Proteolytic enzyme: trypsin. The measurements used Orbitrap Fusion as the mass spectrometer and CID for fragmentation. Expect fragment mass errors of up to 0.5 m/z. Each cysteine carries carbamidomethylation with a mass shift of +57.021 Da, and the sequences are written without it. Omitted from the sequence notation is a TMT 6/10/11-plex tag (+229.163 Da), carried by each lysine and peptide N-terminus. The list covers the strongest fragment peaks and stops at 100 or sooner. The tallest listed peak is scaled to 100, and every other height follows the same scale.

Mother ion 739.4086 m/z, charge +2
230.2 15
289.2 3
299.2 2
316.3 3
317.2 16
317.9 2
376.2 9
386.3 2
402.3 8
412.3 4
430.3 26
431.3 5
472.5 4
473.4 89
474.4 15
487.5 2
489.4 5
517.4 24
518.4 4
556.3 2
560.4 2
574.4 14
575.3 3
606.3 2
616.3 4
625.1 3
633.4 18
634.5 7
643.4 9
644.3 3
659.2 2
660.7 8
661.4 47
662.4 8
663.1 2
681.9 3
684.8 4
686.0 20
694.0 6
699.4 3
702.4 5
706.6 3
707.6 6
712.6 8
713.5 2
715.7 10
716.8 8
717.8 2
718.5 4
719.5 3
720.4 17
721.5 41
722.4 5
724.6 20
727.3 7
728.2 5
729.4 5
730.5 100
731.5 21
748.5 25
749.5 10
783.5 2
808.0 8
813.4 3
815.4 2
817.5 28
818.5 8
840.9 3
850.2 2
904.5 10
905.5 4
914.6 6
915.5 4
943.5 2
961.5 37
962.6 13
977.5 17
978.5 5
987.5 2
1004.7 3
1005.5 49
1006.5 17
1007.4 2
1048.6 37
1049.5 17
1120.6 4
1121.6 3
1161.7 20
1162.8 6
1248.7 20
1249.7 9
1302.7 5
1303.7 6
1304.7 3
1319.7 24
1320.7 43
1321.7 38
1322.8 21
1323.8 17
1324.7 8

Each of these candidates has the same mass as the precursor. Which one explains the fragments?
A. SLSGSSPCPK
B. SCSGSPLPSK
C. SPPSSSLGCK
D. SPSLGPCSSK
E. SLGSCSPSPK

A
The number of matched b and y ions is 16 for A, 5 for B, 4 for C, 5 for D and 11 for E.

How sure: 0.99
Peak annotations: 376.2 is y1; 473.4 is y2; 633.4 is y3; 817.5 is y5; 904.5 is y6; 961.5 is y7; 1048.6 is y8; 1161.7 is y9; 317.2 is b1; 430.3 is b2; 517.4 is b3; 574.4 is b4; 661.4 is b5; 748.5 is b6; 1005.5 is b8; 616.3 is y3-NH3; 943.5 is y7-H2O; 412.3 is b2-H2O; 556.3 is b4-H2O; 643.4 is b5-H2O; 987.5 is b8-H2O; 289.2 is a1; 402.3 is a2; 489.4 is a3; 977.5 is a8; 431.3 is b2 iso1; 474.4 is y2 iso1; 518.4 is b3 iso1; 575.3 is b4 iso1; 634.5 is y3 iso1; 644.3 is b5-H2O iso1; 662.4 is b5 iso1; 749.5 is b6 iso1; 818.5 is y5 iso1; 905.5 is y6 iso1; 962.6 is y7 iso1; 1006.5 is b8 iso1; 1049.5 is y8 iso1; 1162.8 is y9 iso1